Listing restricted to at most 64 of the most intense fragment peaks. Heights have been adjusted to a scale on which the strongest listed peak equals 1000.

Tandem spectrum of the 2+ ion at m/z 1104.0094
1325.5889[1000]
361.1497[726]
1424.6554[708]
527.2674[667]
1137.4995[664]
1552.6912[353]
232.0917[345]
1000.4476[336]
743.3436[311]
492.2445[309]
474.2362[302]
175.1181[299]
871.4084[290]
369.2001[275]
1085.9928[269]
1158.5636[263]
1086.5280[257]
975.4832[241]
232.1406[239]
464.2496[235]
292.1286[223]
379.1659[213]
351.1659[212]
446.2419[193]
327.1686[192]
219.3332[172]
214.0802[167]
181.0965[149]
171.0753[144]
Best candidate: SGSFIYQVSTHEQSESAHGR (toss-up, 50%) or SGSFLYQVSTHEQSESAHGR (toss-up, 50%)
The I/L forms fit the peaks equally well.
Observed mass: 2206.004 Da
Explained peaks for the leading candidate:
1325.5889[1000] (y12)
361.1497[726] (b4-H2O)
1424.6554[708] (y13)
527.2674[667] (y5)
1137.4995[664] (y10)
1552.6912[353] (y14)
232.0917[345] (b3)
1000.4476[336] (y9)
743.3436[311] (y7)
492.2445[309] (b5)
474.2362[302] (b5-H2O)
175.1181[299] (y1)
871.4084[290] (y8)
369.2001[275] (y3)
1085.9928[269] (unassigned)
1158.5636[263] (unassigned)
1086.5280[257] (unassigned)
975.4832[241] (unassigned)
232.1406[239] (y2)
464.2496[235] (a5)
292.1286[223] (int. YQ)
379.1659[213] (b4)
351.1659[212] (a4)
446.2419[193] (unassigned)
327.1686[192] (unassigned)
219.3332[172] (unassigned)
214.0802[167] (b3-H2O)
181.0965[149] (unassigned)
171.0753[144] (unassigned)

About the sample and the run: Organism of origin: Homo sapiens. Experimental condition: material: skin, hip. Digestion: trypsin. Data were collected on LTQ Orbitrap Velos.